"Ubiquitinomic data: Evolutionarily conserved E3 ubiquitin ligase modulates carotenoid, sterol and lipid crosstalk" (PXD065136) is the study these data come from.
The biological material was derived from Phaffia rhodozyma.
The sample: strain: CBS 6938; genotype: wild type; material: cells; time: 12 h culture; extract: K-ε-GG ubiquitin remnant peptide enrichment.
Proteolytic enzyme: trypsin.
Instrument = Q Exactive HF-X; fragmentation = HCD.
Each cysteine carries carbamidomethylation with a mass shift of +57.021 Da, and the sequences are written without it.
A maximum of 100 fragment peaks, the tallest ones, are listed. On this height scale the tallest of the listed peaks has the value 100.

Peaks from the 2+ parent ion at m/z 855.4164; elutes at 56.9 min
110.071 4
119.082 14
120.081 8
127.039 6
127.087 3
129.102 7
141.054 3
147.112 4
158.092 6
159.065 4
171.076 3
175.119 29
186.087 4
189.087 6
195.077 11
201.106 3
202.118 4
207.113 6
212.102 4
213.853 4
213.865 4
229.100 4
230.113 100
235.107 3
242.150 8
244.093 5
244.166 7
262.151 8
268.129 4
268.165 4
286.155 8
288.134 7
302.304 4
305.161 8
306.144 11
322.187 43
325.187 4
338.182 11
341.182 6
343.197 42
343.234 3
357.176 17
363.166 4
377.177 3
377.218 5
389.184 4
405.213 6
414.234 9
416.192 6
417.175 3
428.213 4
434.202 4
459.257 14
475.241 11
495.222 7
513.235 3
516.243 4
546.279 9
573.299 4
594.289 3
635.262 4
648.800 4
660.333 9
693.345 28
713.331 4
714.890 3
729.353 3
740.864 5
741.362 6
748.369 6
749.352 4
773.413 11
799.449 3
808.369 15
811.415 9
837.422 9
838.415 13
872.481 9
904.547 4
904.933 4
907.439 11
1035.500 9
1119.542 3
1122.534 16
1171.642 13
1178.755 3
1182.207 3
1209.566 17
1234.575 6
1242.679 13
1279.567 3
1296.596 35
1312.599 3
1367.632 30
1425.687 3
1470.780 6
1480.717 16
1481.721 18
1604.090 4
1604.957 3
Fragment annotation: 175.119 -> y1, 338.182 -> y2, 475.241 -> y3, 546.279 -> y4, 693.345 -> y5, 808.369 -> y6, 907.439 -> y7, 1035.500 -> y8, 1122.534 -> y9, 1209.566 -> y10, 1296.596 -> y11, 648.800 -> y11++, 1367.632 -> y12, 1480.717 -> y13, 740.864 -> y13++, 230.113 -> b2, 343.197 -> b3, 414.234 -> b4, 158.092 -> y1-NH3, 1279.567 -> y11-NH3, 212.102 -> b2-H2O, 325.187 -> b3-H2O, 202.118 -> a2, 242.150 -> int QL, 110.071 -> immonium H, 120.081 -> immonium F, 741.362 -> y13++ isotope, 1481.721 -> y13 isotope
First choice: TQLASSSQVDFAHYR
Assignment confidence: 99%
Alternative assignments: none close
Modified residues: none
Monoisotopic mass: 1708.8169 Da
Protein match: ATP synthase subunit d, mitochondrial (A0A0F7SM68)
Protein positions: 46-60
Observed mass: 1708.818 Da
Termini: one end was not made by the enzyme